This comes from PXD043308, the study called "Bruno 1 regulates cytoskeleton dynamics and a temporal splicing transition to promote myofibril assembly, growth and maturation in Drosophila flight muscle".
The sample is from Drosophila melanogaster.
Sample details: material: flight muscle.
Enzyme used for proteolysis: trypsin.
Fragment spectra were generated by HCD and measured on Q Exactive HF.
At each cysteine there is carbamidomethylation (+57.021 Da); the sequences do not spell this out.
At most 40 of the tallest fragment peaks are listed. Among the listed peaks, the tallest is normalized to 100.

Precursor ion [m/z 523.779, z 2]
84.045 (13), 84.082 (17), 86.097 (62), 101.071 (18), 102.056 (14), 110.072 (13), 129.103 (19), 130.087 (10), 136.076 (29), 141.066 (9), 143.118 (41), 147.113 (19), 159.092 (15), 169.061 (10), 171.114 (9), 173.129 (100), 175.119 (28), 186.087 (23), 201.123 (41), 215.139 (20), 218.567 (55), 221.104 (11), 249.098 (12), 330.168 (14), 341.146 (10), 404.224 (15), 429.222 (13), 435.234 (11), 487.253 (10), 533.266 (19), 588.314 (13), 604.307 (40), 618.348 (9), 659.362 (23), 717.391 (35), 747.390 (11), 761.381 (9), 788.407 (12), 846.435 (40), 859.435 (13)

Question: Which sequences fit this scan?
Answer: SLELAEQTR - 99%

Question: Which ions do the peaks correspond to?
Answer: 175.12 [y(1)], 404.22 [y(3)], 533.27 [y(4)], 604.31 [y(5)], 717.39 [y(6)], 846.44 [y(7)], 201.12 [b(2)], 330.17 [b(3)], 173.13 [a(2)], 84.05 [Imm-E-H2O], 86.10 [Imm-L/I], 101.07 [Imm-Q], 102.06 [Imm-E]

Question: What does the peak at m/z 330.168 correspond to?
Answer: m/z 330.168 = b(3); the first 3 residues (SLE), charge 1+.